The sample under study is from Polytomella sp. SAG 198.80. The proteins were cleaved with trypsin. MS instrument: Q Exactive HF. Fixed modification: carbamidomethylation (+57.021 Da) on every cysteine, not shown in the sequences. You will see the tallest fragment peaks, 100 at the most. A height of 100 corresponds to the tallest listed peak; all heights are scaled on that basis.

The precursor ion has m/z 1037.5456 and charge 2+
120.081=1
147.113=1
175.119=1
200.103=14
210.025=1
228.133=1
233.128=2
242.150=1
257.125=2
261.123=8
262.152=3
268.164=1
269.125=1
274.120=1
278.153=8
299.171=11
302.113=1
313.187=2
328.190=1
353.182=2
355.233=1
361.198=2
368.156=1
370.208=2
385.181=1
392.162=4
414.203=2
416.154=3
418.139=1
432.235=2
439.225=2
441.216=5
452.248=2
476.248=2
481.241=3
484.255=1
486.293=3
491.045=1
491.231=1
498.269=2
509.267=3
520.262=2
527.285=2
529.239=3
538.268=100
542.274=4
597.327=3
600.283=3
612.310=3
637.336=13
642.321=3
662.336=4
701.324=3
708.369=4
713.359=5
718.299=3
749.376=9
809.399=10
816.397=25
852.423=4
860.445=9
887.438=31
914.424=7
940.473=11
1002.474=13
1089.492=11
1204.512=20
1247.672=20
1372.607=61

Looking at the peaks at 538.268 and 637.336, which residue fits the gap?
The spacing of 99.068 matches valine (V), whose residue mass is 99.068.

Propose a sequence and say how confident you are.
AQVLDWNLQQQLVPYMK 99%

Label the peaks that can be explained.
147.113 [y1] | 278.153 [y2] | 441.216 [y3] | 538.268 [y4] | 637.336 [y5] | 1247.672 [y10] | 200.103 [b2] | 299.171 [b3] | 527.285 [b5] | 713.359 [b6] | 261.123 [y2-17] | 520.262 [y4-18] | 509.267 [b5-18] | 809.399 [b7-18] | 228.133 [int. QV] | 242.150 [int. LQ] | 257.125 [int. QQ] | 274.120 [int. DW-28] | 302.113 [int. DW] | 370.208 [int. LQQ] | 385.181 [int. QQQ] | 392.162 [int. PYM] | 416.154 [int. DWN] | 491.231 [int. VPYM] | 498.269 [int. LQQQ] | 529.239 [int. LDWN] | 542.274 [int. WNLQ]